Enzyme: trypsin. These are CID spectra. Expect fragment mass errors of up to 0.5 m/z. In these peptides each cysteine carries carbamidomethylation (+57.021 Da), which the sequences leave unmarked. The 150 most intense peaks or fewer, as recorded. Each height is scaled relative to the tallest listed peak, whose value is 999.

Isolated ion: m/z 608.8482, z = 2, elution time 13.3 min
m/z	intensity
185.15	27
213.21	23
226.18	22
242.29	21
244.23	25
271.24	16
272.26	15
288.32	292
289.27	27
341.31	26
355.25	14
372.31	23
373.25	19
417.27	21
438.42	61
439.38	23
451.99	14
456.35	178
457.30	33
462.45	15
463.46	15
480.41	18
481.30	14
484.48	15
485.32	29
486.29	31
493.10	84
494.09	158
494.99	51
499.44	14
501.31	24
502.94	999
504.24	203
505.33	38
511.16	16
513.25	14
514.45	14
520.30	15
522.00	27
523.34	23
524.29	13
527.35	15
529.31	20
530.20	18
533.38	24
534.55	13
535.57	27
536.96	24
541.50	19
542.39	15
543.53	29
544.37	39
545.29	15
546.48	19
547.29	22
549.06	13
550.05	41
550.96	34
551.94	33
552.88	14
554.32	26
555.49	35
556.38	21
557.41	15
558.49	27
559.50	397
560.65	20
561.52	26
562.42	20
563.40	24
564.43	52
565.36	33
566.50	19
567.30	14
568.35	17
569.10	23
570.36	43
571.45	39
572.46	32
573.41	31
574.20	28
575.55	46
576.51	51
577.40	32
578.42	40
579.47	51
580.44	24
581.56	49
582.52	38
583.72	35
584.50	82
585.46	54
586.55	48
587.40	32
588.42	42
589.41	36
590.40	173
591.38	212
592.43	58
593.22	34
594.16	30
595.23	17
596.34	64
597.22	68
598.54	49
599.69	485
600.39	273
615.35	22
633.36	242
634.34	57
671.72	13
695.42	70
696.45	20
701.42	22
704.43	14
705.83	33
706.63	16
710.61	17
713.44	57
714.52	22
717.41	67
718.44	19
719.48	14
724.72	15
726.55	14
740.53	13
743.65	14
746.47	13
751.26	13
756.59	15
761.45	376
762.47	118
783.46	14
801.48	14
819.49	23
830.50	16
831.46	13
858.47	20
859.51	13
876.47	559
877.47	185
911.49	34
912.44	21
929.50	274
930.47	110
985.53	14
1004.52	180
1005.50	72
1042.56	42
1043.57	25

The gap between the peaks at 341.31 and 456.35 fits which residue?
Gap of 115.04 observed, consistent with residue mass 115.03 for aspartate (D).

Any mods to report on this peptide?
No, none.

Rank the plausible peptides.
VLKDKESELR
How sure: 99%

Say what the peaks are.
ion	m/z
y8++	502.94
y7	876.47
p-H2O++	599.69
y9++	559.50
y6	761.45
y2	288.32
b8	929.50
y5	633.36
y4	504.24
y7 iso1	877.47
y8	1004.52
b4	456.35
y6 iso1	762.47
b8 iso1	930.47
b5	584.50
y8 iso1	1005.50
b6-H2O	695.42
y5 iso1	634.34
b6	713.44
b9	1042.56
y4 iso1	505.33
b8-H2O	911.49
b4 iso1	457.30
y4-H2O	486.29
a2	185.15
b3	341.31
b9 iso1	1043.57
b2	213.21
b6 iso1	714.52
y5-H2O	615.35
y3	417.27
y7-H2O	858.47
y7-H2O iso1	859.51

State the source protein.
Uncharacterized protein (A0A8W8IVL7), residues 194 to 203; it is shared, with other genes numbering 2.

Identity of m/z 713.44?
The peak at m/z 713.44 comes from b6, that is, the first 6 residues (VLKDKE), charge 1+.

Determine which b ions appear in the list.
b2, b3, b4, b5, b6, b8 and b9.